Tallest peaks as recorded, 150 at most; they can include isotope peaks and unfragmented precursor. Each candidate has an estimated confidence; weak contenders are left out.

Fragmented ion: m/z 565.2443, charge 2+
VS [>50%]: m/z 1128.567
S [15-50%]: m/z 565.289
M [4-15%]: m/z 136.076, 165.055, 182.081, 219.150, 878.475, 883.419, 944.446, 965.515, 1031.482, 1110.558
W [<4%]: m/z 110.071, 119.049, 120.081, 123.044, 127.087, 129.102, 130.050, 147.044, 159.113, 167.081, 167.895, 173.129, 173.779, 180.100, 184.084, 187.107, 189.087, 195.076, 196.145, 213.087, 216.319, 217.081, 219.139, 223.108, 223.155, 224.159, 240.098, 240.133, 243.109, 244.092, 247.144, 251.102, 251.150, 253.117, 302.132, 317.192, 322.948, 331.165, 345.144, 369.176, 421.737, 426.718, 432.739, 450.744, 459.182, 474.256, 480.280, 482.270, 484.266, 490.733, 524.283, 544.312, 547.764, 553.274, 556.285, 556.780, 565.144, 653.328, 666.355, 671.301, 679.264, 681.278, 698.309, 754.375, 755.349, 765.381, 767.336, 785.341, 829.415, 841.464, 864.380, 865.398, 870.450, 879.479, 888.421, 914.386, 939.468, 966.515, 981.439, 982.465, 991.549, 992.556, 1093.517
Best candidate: SEQNPAASYY, 90%
PTMs: none | Chemical formula: C49H68N12O19 | Monoisotopic mass: 1128.4724 Da | Error: +1.5 ppm | Explained intensity: 11% | From protein: F-BAR domain only protein 2 (FCHO2, Q0JRZ9) | Location: 643-652
Ions assigned: 182.081: y1, 671.301: y6, 217.081: b2, 345.144: b3, 459.182: b4, 698.309: b7, 785.341: b8, 681.278: b7-NH3, 767.336: b8-H2O, 189.087: a2, 136.076: imm. Y
Probable co-eluting peptide: VSDYLRQSY, 2+, precursor 565.78. Ions: 187.107: b2, 302.132: b3, 553.274: y4, 666.355: y5, 829.415: y6, 944.446: y7, 1031.482: y8

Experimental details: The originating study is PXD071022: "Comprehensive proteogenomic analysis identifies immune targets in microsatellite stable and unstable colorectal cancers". Sample organism: Homo sapiens. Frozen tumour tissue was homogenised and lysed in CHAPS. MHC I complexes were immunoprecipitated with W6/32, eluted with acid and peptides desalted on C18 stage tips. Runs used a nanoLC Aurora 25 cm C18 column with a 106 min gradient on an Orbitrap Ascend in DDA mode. Recorded for this sample: material: primary tumor tissue (colon); clinical group: colorectal signet ring cell carcinoma; extract: HLA class I peptides (W6/32 immunoprecipitation). Which protease was used? None; the peptides were measured undigested. Spectrometer: Orbitrap Ascend.